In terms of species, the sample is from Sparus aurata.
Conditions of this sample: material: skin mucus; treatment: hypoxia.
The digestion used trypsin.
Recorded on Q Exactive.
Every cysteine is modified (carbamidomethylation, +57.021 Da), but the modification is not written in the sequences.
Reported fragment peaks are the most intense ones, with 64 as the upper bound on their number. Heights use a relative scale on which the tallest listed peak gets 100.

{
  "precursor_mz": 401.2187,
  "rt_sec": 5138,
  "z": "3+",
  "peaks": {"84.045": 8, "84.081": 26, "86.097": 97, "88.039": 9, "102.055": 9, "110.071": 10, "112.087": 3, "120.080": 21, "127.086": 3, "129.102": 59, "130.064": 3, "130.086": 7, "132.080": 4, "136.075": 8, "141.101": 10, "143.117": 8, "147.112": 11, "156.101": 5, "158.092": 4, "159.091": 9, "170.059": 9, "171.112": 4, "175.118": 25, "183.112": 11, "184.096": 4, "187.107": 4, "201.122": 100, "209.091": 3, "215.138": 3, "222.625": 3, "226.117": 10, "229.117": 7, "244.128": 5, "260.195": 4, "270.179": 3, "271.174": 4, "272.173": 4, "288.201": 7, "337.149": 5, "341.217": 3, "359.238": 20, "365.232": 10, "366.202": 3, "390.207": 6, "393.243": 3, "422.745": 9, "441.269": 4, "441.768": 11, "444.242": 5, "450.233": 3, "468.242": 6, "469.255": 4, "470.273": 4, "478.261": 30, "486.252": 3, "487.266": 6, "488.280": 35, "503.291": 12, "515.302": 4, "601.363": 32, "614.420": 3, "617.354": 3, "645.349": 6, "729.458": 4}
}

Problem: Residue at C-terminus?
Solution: Arginine, written R.

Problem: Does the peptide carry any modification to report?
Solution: None to report.

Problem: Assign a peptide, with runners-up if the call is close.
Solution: DLEDKLEALR - 0.99

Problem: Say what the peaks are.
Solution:
175.118  y1
288.201  y2
359.238  y3
488.280  y4
601.363  y5
729.458  y6
365.232  y6^2
422.745  y7^2
487.266  y8^2
229.117  b2
158.092  y1-NH3
271.174  y2-NH3
470.273  y4-H2O
478.261  y8-H2O^2
88.039  a1
201.122  a2
244.128  int. DK
486.252  int. LEDK
84.045  immonium E-H2O
84.081  immonium K-NH3
86.097  immonium L/I
102.055  immonium E
112.087  immonium R-NH3

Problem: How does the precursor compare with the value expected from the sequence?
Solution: Expected m/z 401.2189; deviation -0.6 ppm.

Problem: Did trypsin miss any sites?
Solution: Yes, 1; the enzyme did not cut after K5.

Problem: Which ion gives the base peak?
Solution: The peak at m/z 201.122 belongs to a2, i.e. the first 2 residues (DL), charge 1+, minus CO.